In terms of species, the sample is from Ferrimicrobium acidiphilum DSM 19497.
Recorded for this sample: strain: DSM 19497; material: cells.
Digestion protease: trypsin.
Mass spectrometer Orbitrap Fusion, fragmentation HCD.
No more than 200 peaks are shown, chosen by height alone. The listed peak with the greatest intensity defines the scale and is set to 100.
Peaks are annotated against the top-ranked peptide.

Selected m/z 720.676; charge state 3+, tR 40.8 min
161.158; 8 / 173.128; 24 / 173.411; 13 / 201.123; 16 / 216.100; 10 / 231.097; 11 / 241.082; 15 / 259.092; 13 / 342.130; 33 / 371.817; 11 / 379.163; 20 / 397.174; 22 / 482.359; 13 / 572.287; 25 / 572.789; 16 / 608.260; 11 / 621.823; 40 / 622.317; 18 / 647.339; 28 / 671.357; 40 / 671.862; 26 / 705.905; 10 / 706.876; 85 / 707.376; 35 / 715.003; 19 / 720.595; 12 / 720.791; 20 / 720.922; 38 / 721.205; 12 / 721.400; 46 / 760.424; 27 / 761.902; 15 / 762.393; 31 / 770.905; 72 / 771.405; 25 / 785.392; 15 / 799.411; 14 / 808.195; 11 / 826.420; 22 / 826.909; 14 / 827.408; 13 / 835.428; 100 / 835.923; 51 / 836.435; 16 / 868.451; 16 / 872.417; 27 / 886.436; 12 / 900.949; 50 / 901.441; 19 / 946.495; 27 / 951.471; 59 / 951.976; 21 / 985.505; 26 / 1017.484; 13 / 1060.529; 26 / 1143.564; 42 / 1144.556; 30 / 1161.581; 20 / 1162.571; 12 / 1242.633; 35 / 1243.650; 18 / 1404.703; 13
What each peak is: 173.128 -> internal IS-CO, 201.123 -> internal IS, 231.097 -> a2, 241.082 -> b2-H2O, 259.092 -> b2, 342.130 -> b3-H2O, 572.287 -> y11++, 572.789 -> y11++ M+1, 621.823 -> y12++, 671.357 -> y13++, 671.862 -> y13++ M+1, 706.876 -> y14++, 707.376 -> y14++ M+1, 715.003 -> precursor-NH3+++, 761.902 -> y15-H2O++, 762.393 -> y15-NH3++, 770.905 -> y15++, 771.405 -> y15++ M+1, 826.420 -> y16-H2O++, 826.909 -> y16-NH3++, 827.408 -> y16-NH3++ M+1, 835.428 -> y16++, 835.923 -> y16++ M+1, 872.417 -> y8, 900.949 -> y17++, 951.471 -> y18++, 951.976 -> y18++ M+1, 985.505 -> y9, 1143.564 -> y11, 1242.633 -> y12
Sequence: EETMEQAVVSAISHDASEVK
Match confidence: secure, 99%
PTMs: none; Share of listed intensity explained: 63%; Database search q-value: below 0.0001; Species: Ferrimicrobium acidiphilum; Neutral mass: 2159.006 Da; Peptide ends: one end was not made by the enzyme; Stretches of unproven order: S10-A11, S13-K20